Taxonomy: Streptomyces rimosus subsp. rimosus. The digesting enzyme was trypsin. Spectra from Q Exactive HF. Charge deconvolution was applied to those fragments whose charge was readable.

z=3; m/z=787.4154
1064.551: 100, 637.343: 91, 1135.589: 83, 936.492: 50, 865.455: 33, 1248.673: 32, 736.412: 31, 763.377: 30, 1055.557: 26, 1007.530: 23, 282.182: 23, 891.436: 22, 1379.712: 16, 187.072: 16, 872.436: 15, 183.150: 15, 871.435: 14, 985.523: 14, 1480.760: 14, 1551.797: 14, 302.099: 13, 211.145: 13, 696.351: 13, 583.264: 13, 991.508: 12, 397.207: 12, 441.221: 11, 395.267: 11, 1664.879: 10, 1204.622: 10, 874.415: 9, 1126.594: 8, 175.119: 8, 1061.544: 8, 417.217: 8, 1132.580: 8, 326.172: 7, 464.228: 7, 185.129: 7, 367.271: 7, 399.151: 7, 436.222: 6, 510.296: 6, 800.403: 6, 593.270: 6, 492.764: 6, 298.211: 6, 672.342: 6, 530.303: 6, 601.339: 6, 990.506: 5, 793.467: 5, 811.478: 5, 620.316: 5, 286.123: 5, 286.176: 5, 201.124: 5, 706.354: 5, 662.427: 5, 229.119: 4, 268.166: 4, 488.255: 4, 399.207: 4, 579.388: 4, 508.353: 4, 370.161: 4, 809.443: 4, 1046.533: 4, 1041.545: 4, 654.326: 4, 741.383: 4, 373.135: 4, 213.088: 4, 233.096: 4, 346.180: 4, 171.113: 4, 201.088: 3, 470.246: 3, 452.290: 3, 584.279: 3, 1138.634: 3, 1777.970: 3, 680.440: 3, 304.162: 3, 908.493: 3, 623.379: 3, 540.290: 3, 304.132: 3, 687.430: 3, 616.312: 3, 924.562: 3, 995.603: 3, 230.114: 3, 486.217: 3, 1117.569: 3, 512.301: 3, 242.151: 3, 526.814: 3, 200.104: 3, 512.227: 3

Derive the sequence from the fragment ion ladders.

For precursor m/z 787.4154 and charge 3+: neutral mass 2359.224 Da.

From a start of water plus a proton (19.018), the y ions read from the C-terminal end:
y1 175.119: +156.101 = R
y2 304.162: +129.043 = E
y3 441.221: +137.059 = H
y4 540.290: +99.069 = V
y5 637.343: +97.053 = P
y6 736.412: +99.069 = V
y7 865.455: +129.043 = E
y8 936.492: +71.037 = A
y9 1007.530: +71.038 = A
y10 1064.551: +57.021 = G
y11 1135.589: +71.038 = A
y12 1248.673: +113.084 = L/I
y13 1379.712: +131.039 = M
y14 1480.760: +101.048 = T
y15 1551.797: +71.037 = A
y16 1664.879: +113.082 = L/I
y17 1777.970: +113.091 = L/I
Final y -> MH+: 582.26 = residues not identified by this step

Reading from the N-terminal end, the b series starts at a proton (1.007):
b 187.072: +186.065 = a gap that may be W, or A + D, or E + G (this step gives no order)
b 302.099: +115.027 = D
b 399.151: +97.052 = P
b 809.443: +410.292 = residues not identified by this step

Between the cleavages of b 399.151 and y 1777.970, by the precursor mass: 184.12 = a gap that may be A + L/I (this step gives no order)

What the steps support is <186.065>DP<184.12>LLATMLAGAAEVPVHER; they leave the rest open. Any L could be I.

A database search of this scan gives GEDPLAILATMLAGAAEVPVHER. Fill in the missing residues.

GE accounts for the 186.065 gap (calc. 186.064).
LA accounts for the 184.12 gap (calc. 184.121).
Total: 2359.221 Da calculated, 2359.224 Da from the precursor.

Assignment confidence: 99%
Identified fragments:
175.12	y1
183.15	internal-PL-28
185.13	internal-LA
187.07	b2
200.10	internal-AGA
201.09	internal-AE
201.12	internal-EV-28
211.15	internal-PL
213.09	internal-DP
229.12	internal-EV
233.10	internal-TM
242.15	internal-LAG
268.17	internal-LAT-18
282.18	internal-PLA
286.12	internal-ATM-18
286.18	internal-LAT
298.21	internal-LAI
302.10	b3
304.13	internal-ATM
304.16	y2
326.17	internal-DPL
346.18	internal-TML
395.27	internal-PLAI
397.21	internal-DPLA
399.15	b4
417.22	internal-LATM
441.22	y3
508.35	internal-PLAIL
540.29	y4
579.39	internal-PLAILA
620.32	y5-17
637.34	y5
736.41	y6
809.44	b8
865.46	y7
936.49	y8
990.51	y9-17
1007.53	y9
1046.53	y10-18
1064.55	y10
1117.57	y11-18
1135.59	y11
1248.67	y12
1379.71	y13
1480.76	y14
1551.80	y15
1664.88	y16
1777.97	y17